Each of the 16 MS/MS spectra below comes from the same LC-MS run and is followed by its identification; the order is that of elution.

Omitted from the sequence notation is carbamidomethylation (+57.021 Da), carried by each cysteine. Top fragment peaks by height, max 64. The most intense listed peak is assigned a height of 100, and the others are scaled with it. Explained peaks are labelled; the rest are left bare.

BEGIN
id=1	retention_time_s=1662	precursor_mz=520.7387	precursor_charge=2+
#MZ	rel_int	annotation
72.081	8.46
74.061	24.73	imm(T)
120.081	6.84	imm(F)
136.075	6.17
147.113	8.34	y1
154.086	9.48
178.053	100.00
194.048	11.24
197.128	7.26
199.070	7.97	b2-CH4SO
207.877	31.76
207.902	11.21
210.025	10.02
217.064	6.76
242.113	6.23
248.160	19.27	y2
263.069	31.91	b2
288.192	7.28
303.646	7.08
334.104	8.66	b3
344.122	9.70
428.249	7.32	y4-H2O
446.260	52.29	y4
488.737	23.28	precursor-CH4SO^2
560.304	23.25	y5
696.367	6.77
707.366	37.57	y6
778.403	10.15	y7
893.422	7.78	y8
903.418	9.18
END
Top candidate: M[Oxidation]DAFNPTTK (very strong)
Calculated monoisotopic mass: 1039.4644 Da | Bond coverage: 7 of 8

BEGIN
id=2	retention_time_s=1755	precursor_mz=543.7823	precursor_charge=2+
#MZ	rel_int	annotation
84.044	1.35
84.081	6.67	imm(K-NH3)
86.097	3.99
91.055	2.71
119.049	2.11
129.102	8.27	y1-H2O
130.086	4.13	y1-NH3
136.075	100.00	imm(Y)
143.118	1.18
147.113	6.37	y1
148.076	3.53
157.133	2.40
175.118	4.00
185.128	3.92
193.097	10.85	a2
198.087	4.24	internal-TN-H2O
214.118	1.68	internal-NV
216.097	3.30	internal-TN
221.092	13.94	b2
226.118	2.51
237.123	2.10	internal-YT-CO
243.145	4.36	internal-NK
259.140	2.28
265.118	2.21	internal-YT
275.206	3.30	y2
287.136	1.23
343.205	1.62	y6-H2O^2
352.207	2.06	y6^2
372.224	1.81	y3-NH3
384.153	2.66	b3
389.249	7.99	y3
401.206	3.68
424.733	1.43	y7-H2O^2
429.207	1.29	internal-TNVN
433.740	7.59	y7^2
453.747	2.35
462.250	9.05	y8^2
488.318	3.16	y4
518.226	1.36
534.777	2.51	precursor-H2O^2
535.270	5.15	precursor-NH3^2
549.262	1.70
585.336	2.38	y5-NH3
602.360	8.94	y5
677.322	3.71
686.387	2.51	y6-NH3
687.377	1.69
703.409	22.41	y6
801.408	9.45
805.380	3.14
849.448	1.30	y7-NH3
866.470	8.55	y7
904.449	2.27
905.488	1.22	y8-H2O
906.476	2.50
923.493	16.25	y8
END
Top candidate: YGYTNVNKK (very strong)
Calculated monoisotopic mass: 1085.5506 Da | Bond coverage: 8 of 8

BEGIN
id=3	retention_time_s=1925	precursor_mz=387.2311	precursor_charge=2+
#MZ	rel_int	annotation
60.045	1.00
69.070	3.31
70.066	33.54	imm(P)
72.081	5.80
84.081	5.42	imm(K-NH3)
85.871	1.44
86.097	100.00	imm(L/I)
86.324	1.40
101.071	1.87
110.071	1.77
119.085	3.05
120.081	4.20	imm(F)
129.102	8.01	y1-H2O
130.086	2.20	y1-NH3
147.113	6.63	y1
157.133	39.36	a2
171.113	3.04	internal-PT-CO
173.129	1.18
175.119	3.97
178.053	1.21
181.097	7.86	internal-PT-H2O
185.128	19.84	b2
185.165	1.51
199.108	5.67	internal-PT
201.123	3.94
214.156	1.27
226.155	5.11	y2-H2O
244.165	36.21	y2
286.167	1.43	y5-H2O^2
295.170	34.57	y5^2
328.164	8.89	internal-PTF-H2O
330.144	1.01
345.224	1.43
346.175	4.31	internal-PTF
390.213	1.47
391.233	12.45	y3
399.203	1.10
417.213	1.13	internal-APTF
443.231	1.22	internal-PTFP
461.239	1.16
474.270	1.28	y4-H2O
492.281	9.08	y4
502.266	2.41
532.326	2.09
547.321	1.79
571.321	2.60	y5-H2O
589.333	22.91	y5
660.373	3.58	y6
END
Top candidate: IAPTFPK (very strong)
Calculated monoisotopic mass: 772.4483 Da | Bond coverage: 6 of 6

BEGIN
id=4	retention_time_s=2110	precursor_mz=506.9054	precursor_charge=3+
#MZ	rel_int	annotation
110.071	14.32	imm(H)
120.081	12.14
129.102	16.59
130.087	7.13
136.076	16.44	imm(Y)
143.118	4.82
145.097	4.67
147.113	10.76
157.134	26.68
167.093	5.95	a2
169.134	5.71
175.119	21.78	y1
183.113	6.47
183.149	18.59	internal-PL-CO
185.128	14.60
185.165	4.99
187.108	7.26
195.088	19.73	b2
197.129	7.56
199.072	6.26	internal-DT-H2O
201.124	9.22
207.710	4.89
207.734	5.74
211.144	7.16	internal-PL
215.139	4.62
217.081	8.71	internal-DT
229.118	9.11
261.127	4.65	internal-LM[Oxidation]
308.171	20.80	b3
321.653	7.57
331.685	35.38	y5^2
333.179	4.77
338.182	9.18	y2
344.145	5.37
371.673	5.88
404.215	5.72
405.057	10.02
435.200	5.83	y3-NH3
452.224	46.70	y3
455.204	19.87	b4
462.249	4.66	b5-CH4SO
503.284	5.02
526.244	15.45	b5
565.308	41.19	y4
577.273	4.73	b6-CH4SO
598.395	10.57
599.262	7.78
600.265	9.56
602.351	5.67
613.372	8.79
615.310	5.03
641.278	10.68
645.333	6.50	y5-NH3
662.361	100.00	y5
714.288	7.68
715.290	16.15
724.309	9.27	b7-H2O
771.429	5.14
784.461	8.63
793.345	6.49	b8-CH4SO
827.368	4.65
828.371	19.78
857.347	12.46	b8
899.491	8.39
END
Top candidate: GHLM[Oxidation]ADTDPLNYR (very strong)
Calculated monoisotopic mass: 1517.6933 Da | Bond coverage: 9 of 12
Likely interfering peptide: HDADDSYLVVAADK (3+), giving y1 147.113, y3 333.179, y4 404.215, y5 503.284, y6 602.351

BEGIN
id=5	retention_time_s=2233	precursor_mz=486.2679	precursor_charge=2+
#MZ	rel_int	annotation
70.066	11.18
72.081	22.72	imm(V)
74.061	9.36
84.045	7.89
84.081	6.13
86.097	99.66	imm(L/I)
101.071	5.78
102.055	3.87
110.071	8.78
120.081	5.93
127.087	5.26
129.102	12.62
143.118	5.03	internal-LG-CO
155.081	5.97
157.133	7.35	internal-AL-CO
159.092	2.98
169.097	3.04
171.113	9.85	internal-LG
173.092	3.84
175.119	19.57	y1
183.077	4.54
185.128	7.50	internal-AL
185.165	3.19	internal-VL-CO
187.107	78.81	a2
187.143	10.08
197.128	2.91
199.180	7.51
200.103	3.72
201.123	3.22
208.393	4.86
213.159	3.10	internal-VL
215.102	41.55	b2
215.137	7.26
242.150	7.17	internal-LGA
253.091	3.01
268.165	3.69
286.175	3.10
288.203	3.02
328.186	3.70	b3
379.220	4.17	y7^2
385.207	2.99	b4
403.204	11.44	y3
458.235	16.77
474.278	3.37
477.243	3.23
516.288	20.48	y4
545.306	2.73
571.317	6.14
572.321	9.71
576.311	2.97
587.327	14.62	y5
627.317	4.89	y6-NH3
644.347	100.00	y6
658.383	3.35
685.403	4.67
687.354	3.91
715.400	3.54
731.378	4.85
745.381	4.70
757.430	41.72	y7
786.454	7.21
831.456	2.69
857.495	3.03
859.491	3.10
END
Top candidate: DVLGALNNR (very strong)
Calculated monoisotopic mass: 970.5196 Da | Bond coverage: 6 of 8

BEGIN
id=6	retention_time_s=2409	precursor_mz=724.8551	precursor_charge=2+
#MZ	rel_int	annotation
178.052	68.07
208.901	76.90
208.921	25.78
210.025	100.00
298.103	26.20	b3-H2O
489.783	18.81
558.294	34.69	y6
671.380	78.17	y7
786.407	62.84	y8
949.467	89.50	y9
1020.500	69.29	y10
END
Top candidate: EADLAYDLGPASAR (strong)
Calculated monoisotopic mass: 1447.6943 Da | Bond coverage: 5 of 13

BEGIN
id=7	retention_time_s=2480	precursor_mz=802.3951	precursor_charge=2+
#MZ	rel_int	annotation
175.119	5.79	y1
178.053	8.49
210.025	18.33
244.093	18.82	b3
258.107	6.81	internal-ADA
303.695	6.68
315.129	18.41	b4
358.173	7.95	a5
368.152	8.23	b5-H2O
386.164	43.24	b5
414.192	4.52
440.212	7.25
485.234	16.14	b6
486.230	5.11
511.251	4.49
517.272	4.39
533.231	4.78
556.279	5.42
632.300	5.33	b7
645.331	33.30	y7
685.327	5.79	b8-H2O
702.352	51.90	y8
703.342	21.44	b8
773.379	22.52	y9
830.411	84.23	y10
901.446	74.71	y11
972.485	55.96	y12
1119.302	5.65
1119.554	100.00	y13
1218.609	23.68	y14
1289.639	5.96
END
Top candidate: GADAAVFAAGAGPGSGTAR (very strong)
Calculated monoisotopic mass: 1602.7750 Da | Bond coverage: 11 of 18

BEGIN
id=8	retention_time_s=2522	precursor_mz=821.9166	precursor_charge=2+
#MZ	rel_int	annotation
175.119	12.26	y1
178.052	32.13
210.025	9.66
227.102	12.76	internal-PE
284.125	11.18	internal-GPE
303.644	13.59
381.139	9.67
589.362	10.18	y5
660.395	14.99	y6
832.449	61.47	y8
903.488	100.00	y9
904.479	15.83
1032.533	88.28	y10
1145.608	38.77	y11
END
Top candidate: VDGPELEAGDALTVTR (strong)
Calculated monoisotopic mass: 1641.8210 Da | Bond coverage: 7 of 15

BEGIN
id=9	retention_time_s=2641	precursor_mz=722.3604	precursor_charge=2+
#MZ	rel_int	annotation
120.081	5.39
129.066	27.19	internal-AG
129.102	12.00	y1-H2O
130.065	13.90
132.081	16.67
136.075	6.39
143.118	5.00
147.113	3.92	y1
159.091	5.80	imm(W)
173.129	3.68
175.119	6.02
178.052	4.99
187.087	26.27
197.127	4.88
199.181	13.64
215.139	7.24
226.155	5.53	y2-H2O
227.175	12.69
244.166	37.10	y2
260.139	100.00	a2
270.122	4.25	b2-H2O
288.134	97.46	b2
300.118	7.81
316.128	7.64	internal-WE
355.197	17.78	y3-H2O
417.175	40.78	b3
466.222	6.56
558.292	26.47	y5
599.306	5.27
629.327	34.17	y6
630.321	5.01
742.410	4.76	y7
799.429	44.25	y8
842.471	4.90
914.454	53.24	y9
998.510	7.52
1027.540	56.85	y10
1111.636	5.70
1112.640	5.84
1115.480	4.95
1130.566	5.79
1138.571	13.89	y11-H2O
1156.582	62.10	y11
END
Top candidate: TWELDGLAGQEPK (very strong)
Calculated monoisotopic mass: 1442.7042 Da | Bond coverage: 9 of 12

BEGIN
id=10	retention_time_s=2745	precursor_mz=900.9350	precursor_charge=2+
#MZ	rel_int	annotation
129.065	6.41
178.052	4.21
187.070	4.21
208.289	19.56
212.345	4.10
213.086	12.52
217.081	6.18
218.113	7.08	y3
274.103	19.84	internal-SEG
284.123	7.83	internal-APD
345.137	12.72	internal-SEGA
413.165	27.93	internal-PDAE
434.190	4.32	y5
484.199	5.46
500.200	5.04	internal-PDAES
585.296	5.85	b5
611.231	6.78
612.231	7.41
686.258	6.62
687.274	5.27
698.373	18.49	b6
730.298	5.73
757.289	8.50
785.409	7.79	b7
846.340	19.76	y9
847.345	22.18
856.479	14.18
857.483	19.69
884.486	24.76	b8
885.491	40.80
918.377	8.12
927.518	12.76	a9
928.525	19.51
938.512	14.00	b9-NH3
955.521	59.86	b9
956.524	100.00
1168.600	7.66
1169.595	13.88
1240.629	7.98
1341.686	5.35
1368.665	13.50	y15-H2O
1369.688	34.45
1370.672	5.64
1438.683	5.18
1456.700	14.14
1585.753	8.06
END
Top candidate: ERELGLSVAPDAESEGAA (strong)
Calculated monoisotopic mass: 1799.8537 Da | Bond coverage: 7 of 17

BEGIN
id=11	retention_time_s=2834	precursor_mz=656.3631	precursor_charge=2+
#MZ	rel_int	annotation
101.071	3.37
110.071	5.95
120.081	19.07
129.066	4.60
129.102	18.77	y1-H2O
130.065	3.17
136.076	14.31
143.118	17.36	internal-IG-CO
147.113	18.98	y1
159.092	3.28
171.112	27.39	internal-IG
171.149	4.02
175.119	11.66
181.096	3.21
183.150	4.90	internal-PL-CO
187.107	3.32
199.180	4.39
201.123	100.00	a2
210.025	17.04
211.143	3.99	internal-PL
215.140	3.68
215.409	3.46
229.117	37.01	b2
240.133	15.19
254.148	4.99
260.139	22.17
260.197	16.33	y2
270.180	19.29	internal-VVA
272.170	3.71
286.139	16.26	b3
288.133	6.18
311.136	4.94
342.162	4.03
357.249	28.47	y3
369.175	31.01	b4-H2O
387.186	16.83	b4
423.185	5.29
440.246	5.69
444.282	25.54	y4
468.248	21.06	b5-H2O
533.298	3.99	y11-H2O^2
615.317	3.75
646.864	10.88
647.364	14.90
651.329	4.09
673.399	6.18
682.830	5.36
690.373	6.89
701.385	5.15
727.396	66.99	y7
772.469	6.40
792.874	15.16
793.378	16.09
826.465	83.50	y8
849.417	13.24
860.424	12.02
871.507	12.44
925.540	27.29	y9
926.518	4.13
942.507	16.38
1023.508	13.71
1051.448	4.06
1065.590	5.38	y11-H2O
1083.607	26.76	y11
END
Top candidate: DIGTVVAPDSPLK (very strong)
Calculated monoisotopic mass: 1310.7082 Da | Bond coverage: 9 of 12

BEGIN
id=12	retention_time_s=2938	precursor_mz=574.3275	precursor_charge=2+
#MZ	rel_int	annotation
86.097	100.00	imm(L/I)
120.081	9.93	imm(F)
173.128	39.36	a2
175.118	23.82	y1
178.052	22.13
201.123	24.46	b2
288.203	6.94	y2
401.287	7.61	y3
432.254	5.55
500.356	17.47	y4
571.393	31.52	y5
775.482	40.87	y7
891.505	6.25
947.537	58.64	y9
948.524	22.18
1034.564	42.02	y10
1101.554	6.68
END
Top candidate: LSGDGFAVLLR (very strong)
Calculated monoisotopic mass: 1146.6397 Da | Bond coverage: 8 of 10

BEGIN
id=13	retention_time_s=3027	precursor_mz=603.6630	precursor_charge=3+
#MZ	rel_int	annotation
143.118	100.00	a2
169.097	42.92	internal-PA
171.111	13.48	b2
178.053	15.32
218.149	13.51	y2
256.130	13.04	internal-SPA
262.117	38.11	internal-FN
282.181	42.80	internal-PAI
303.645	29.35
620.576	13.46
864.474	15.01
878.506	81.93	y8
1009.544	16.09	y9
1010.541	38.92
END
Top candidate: GLFNSPAIMPAHILEAK (strong)
Calculated monoisotopic mass: 1807.9655 Da | Bond coverage: 4 of 16

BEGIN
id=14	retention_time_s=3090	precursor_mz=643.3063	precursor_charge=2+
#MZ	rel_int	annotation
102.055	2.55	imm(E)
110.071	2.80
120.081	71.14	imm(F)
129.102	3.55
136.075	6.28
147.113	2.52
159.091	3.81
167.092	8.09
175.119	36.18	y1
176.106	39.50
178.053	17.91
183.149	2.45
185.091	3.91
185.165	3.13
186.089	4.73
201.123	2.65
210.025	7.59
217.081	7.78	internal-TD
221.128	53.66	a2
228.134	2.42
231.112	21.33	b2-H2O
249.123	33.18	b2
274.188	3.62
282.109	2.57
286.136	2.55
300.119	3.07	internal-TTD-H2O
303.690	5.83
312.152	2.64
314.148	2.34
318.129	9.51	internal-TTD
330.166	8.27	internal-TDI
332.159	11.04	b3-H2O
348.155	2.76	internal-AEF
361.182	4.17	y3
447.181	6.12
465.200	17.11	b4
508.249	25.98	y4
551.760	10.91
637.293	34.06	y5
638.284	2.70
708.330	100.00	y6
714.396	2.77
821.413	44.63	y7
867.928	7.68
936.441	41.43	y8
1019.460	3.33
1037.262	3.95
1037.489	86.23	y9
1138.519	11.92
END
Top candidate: FTTDIAEFADR (very strong)
Calculated monoisotopic mass: 1284.5986 Da | Bond coverage: 8 of 10

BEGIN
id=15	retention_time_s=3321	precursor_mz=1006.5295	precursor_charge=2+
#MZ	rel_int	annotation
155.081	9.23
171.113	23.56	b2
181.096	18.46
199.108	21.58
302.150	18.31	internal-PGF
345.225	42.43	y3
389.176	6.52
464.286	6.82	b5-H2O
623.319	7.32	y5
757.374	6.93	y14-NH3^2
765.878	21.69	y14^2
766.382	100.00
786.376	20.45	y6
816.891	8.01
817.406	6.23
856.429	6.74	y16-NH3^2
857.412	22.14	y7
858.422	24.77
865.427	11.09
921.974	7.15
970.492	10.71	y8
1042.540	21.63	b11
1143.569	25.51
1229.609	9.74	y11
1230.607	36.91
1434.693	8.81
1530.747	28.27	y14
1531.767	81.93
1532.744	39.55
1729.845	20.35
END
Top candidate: LGIPTPGFSTALAYYDGLR (strong)
Calculated monoisotopic mass: 2011.0415 Da | Bond coverage: 8 of 18

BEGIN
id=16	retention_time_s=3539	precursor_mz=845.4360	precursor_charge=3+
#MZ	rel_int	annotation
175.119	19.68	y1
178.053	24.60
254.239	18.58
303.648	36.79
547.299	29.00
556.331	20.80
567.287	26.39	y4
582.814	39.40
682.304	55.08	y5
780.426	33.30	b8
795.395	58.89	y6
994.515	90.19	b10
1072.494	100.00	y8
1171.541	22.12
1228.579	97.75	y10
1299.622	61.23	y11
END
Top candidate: APQAGELLVDVAAAGVNYIDTYQR (strong)
Calculated monoisotopic mass: 2533.2813 Da | Bond coverage: 9 of 23

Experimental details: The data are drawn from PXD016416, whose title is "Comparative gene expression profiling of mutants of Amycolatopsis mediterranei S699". Sample: Amycolatopsis mediterranei S699. Experimental condition: material: cells. The enzyme used for digestion was trypsin. Run on Q Exactive.